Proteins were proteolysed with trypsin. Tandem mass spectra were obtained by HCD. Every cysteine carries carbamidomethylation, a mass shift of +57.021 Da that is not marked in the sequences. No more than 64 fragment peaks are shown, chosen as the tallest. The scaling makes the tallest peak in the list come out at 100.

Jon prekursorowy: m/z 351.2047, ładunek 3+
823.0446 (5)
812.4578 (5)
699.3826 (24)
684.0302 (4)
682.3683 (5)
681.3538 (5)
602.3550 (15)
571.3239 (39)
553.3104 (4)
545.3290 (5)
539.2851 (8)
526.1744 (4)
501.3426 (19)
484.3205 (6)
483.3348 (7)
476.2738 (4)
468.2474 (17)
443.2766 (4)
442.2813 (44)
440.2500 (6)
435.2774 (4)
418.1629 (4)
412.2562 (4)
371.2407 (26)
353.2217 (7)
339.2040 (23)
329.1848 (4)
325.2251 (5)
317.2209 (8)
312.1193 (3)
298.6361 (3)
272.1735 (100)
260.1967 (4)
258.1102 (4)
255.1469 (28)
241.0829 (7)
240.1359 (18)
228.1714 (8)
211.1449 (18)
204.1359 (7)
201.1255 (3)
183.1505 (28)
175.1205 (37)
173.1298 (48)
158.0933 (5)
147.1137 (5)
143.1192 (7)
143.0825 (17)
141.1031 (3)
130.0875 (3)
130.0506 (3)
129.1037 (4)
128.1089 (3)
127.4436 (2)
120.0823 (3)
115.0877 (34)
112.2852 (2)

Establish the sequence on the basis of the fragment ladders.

The precursor at m/z 351.2047 with charge 3+ has a neutral mass of 1050.592 Da.

The y series goes from the C-terminus, and its starting value is water plus a proton (19.018):
y1 175.1205: +156.1027 = R
y2 272.1735: +97.0530 = P
y3 371.2407: +99.0672 = V
y4 442.2813: +71.0406 = A
y5 571.3239: +129.0426 = E
y6 699.3826: +128.0587 = Q
Subtracting the last y ion from MH+: 352.22 = a gap that this step does not resolve

Start at 1.007 (a proton) and follow the b series from the N-terminus:
b2 143.0825: +142.0752 = a gap consistent with A + A
b3 240.1359: +97.0534 = P
b4 353.2217: +113.0858 = L/I
b? 681.3538: +328.1321 = a gap that this step does not resolve
Remaining mass between the last b ion and MH+ - H2O: 352.24 = a gap that this step does not resolve

Combined: {142.0752}PLQEAVPR. These steps give only the mass of each gap. Read L as L or I.

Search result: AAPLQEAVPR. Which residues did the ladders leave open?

The gap of 142.0752 is AA, calculated 142.074.
Calculated mass 1050.582 Da; observed 1050.592 Da.

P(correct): 99%
Assignments: y2 272.1735, y4 442.2813, y5 571.3239, y1 175.1205, a2 115.0877, internal PL-CO 183.1505, y2-NH3 255.1469, y3 371.2407, y6 699.3826, internal PLQ 339.2040, internal PL 211.1449, b3 240.1359, internal PLQE 468.2474, b2 143.0825, internal PLQEA 539.2851, b4 353.2217, y1-NH3 158.0933, a4 325.2251, b7 681.3538, y5-H2O 553.3104, internal QE 258.1102